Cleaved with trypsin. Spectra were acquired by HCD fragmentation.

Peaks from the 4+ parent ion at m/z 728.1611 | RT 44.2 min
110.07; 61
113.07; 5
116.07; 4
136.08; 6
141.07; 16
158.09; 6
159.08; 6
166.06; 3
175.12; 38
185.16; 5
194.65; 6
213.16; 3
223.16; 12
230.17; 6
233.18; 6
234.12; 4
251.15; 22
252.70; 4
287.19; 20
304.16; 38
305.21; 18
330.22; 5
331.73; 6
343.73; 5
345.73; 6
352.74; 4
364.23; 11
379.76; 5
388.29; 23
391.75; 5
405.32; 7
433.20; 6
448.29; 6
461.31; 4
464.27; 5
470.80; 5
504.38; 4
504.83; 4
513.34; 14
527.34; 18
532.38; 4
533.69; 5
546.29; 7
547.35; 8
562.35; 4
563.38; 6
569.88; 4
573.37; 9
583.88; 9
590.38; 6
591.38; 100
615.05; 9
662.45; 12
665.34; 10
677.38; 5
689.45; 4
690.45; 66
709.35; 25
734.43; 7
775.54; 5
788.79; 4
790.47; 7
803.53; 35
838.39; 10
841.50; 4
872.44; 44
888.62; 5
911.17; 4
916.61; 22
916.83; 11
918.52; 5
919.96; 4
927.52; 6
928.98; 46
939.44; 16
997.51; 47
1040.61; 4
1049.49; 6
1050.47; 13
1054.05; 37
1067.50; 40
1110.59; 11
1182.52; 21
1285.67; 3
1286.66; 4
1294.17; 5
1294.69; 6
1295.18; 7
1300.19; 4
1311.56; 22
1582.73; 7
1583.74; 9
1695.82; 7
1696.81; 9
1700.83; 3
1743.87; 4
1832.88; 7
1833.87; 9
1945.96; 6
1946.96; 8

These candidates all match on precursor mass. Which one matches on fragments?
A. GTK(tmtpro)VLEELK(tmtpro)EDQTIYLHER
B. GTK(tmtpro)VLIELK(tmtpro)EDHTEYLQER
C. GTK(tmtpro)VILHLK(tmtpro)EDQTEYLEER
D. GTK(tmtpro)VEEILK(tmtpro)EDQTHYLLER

Option C: GTK(tmtpro)VILHLK(tmtpro)EDQTEYLEER. Matched b and y ions by option: 10 for A, 12 for B, 29 for C and 8 for D.

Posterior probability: 99%
Assignments: 110.07 imm H | 136.08 imm Y | 141.07 b2-H2O | 158.09 y1-NH3 | 159.08 b2 | 175.12 y1 | 185.16 VI-CO internal | 213.16 VI internal | 223.16 LH-CO internal | 251.15 LH internal | 287.19 b3-H2O²⁺ | 304.16 y2 | 305.21 intact tag | 345.73 b4²⁺ | 364.23 ILH internal | 433.20 y3 | 504.38 K(tmtpro)V-CO internal | 527.34 b7²⁺ | 532.38 K(tmtpro)V internal | 533.69 b9³⁺ | 546.29 y4 | 562.35 K(tmtpro)E internal | 563.38 a3 | 573.37 b3-H2O | 583.88 b8²⁺ | 591.38 b3 | 615.05 b11³⁺ | 662.45 a4 | 665.34 y13³⁺ | 677.38 K(tmtpro)ED internal | 690.45 b4 | 709.35 y5 | 734.43 b14³⁺ | 775.54 a5 | 788.79 b15³⁺ | 790.47 LK(tmtpro)ED internal | 803.53 b5 | 838.39 y6 | 872.44 y11²⁺ | 888.62 a6 | 916.61 b6 | 928.98 y12²⁺ | 939.44 y7 | 997.51 y13²⁺ | 1049.49 y8-H2O | 1050.47 y8-NH3 | 1054.05 y14²⁺ | 1067.50 y8 | 1110.59 y15²⁺ | 1182.52 y9 | 1311.56 y10 | 1743.87 y11